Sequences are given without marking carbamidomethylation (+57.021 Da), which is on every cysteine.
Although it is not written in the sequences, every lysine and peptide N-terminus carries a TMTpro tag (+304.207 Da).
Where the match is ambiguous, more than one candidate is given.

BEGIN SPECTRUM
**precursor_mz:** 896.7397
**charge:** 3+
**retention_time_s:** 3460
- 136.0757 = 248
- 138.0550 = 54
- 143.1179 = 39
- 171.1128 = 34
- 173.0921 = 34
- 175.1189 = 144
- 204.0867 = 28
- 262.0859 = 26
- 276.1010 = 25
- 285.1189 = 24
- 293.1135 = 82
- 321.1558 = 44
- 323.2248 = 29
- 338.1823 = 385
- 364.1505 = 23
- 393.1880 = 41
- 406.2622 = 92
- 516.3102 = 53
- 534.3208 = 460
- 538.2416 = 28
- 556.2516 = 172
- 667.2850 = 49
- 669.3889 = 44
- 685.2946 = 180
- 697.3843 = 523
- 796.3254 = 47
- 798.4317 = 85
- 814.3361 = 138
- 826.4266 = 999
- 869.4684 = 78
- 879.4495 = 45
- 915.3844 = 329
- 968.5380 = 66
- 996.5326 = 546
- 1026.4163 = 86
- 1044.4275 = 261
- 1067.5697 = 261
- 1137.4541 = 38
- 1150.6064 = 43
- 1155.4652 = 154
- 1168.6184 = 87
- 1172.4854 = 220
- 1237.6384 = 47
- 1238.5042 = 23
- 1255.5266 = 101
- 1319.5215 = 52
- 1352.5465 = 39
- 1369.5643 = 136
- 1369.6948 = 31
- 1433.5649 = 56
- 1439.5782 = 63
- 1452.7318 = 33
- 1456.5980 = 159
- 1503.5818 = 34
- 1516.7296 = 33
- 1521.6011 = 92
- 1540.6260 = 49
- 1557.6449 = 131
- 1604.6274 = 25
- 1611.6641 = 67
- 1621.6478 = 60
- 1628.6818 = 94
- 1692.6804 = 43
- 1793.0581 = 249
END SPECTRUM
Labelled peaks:
826.4266  b4
996.5326  b6
697.3843  b3
534.3208  b2
338.1823  y2
915.3844  y6
1044.4275  y7
1067.5697  b7
136.0757  immonium Y
1172.4854  y8
685.2946  y4
556.2516  y3
1456.5980  y11-CH4SO
1155.4652  y8-NH3
175.1189  y1
814.3361  y5
1369.5643  y10-CH4SO
1557.6449  y12-CH4SO
1255.5266  y9-CH4SO
1628.6818  y13-CH4SO
406.2622  b1
1168.6184  b8
1026.4163  y7-H2O
798.4317  a4
293.1135  int. YE
968.5380  a6
1621.6478  y12
1433.5649  y10
516.3102  b2-H2O
1319.5215  y9
667.2850  y4-H2O
796.3254  y5-H2O
1237.6384  b9-H2O
879.4495  b5-H2O
669.3889  a3
321.1558  y2-NH3
1150.6064  b8-H2O
1692.6804  y13
143.1179  int. AV-CO
171.1128  int. AV
1503.5818  y11-NH3
173.0921  int. AT
1452.7318  b11-CH4SO
1516.7296  b11
1369.6948  b10
538.2416  y3-H2O
262.0859  int. NM(ox)
1604.6274  y12-NH3
276.1010  int. M(ox)Q
364.1505  int. YEA
Shortlist:
#1 TQYEAVATSNM(ox)QETEEW(diox)YR, probability 0.90
Formula: C108[13C]7H171N27[15N]2O43S; Backbone bonds with an ion: 17 of 18; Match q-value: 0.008; Species: Rattus norvegicus; Neutral mass: 2687.197 Da; Stretches of unproven order: A5-V6

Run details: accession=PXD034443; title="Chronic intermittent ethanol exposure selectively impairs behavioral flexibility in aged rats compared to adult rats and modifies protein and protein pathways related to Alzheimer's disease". The biological source of the sample is Rattus norvegicus. Sample details: material: hippocampus; time: young adult (8 weeks old at start); tmt mix: ethanol gavage and water gavage rats; fraction: 7. Digest: trypsin. Data were collected on Q Exactive HF.